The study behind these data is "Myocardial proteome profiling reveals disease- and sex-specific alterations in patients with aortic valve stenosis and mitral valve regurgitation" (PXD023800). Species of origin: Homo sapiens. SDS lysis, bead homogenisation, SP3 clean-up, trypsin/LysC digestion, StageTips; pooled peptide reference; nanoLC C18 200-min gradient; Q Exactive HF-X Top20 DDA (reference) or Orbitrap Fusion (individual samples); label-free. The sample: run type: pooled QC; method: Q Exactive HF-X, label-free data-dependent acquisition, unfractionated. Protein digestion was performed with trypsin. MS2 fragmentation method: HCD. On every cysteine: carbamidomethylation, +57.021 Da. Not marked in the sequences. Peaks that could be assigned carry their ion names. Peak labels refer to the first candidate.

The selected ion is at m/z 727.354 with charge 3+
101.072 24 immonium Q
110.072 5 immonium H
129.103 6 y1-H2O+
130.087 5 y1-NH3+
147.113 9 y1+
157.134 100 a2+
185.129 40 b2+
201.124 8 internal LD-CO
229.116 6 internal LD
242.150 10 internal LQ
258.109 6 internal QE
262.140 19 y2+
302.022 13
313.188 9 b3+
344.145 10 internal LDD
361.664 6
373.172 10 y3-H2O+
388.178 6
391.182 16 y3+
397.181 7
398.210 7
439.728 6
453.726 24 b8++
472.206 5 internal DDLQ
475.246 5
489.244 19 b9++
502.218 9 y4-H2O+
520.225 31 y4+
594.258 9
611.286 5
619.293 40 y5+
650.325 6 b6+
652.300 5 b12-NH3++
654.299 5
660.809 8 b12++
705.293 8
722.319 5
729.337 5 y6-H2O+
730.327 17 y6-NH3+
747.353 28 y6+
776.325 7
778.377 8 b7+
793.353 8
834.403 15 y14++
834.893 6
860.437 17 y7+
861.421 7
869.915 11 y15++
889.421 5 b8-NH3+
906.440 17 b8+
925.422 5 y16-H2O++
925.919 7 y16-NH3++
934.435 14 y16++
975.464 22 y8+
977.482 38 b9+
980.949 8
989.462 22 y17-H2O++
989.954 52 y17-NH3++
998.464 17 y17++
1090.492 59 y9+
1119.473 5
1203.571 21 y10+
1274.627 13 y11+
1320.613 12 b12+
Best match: ALQEAHQQALDDLQVEEDK, probability 99%
Chemical formula: C91H146N26O36
Theoretical neutral mass: 2179.0393 Da
Share of listed intensity explained: 87%
Source protein: Myosin-6 (MYH6, P13533)
Protein positions: 1000-1018
Organism: Homo sapiens